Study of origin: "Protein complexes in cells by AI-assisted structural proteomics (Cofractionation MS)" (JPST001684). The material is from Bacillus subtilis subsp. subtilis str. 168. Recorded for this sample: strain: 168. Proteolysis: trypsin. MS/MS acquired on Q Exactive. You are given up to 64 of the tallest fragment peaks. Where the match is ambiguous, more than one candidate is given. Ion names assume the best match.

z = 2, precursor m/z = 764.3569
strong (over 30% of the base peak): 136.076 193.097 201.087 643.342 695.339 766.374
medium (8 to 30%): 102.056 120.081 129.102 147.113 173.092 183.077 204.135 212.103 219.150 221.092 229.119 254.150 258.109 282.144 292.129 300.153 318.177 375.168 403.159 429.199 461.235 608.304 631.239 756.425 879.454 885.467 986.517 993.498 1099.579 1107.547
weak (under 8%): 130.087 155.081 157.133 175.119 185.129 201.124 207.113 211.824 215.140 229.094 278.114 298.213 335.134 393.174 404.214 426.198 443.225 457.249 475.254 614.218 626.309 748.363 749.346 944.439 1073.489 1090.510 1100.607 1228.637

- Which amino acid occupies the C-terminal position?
  It is lysine (K).

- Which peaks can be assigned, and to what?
  y1 at 147.113, y2 at 204.135, y3 at 318.177, y4 at 461.235, y5 at 608.304, y6 at 695.339, y7 at 766.374, y8 at 879.454, y9 at 993.498, y10 at 1107.547, b2 at 201.087, b3 at 258.109, y1-H2O at 129.102, y1-NH3 at 130.087, y4-H2O at 443.225, y7-H2O at 748.363, y7-NH3 at 749.346, y10-NH3 at 1090.510, b2-H2O at 183.077, b4-H2O at 403.159, b6-H2O at 631.239, a1 at 102.056, a2 at 173.092, int IA-CO at 157.133, int IA at 185.129, int GY-CO at 193.097, int GY at 221.092, int NN at 229.094, int YN at 278.114, int AGY at 292.129, int GYN at 335.134, immonium F at 120.081, immonium Y at 136.076

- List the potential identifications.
  #1 EAGYNNIASFE(me)NGK	strong

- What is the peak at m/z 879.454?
  The peak at m/z 879.454 comes from y8, that is, the last 8 residues (IASFENGK), charge 1+.